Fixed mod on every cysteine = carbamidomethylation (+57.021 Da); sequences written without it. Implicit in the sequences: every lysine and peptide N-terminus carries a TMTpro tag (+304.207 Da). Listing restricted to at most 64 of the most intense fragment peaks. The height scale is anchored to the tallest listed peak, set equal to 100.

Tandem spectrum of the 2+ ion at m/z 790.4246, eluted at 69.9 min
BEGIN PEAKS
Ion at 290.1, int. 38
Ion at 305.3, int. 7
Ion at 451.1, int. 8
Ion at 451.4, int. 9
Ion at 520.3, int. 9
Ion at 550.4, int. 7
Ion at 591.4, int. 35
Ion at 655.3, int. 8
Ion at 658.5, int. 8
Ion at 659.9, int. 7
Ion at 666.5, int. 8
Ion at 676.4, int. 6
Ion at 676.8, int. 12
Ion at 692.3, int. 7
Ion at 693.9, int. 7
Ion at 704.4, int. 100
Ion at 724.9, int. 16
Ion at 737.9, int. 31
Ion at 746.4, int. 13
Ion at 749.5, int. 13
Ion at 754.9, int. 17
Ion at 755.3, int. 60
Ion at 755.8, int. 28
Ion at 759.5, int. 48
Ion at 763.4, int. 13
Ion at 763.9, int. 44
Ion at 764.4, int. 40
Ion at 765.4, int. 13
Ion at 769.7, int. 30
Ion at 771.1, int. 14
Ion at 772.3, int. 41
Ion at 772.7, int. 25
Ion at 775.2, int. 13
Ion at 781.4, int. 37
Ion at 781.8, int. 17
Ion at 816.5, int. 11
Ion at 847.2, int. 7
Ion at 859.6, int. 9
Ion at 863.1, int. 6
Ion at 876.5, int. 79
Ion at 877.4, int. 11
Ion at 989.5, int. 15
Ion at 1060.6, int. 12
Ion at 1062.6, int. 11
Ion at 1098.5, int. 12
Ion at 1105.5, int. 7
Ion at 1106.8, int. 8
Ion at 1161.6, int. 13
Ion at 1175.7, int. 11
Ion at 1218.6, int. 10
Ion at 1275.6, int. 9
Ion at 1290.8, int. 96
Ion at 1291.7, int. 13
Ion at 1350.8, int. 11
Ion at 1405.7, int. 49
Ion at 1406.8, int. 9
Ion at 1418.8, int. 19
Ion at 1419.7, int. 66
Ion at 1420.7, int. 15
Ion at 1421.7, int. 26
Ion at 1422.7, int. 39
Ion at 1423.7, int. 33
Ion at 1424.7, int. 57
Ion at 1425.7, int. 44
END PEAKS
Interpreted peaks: 290.1 y2 +DR; 876.5 y8; 989.5 y9 +L; 1060.6 y10 +A; 1161.6 y11 +T; 1218.6 y12 +G; 520.3 b3 +GGT; 591.4 b4 +A; 704.4 b5 +L; 1062.6 b9; 1175.7 b10 +I; 1290.8 b11 +D; 1405.7 b12 +D; 676.4 a5; 781.4 prec-H2O^2; 877.4 y8 M+1; 1291.7 b11 M+1; 1406.8 b12 M+1
Best match: GGTALPGGFIDDR [almost certain]
PTMs: only the fixed ones; Formula: C63[13C]7H111N17[15N]2O22; Precursor mass error: +1.3 ppm; Matched intensity: 37%; Bond coverage: 9 of 12; Protein: MutT-like protein (KY5_1124c, A0A291Q3F6); Position in protein: 36-48; Taxon: Streptomyces formicae

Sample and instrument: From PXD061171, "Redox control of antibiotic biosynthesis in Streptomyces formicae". Origin (species): Streptomyces formicae. Sample conditions: material: whole-cell biomass; medium: SFM agar; time: 5 days growth. The digest was prepared with trypsin. The mass spectrometer used was Orbitrap Eclipse, with CID as the fragmentation method. MS2 resolution: low (0.5 m/z tolerance).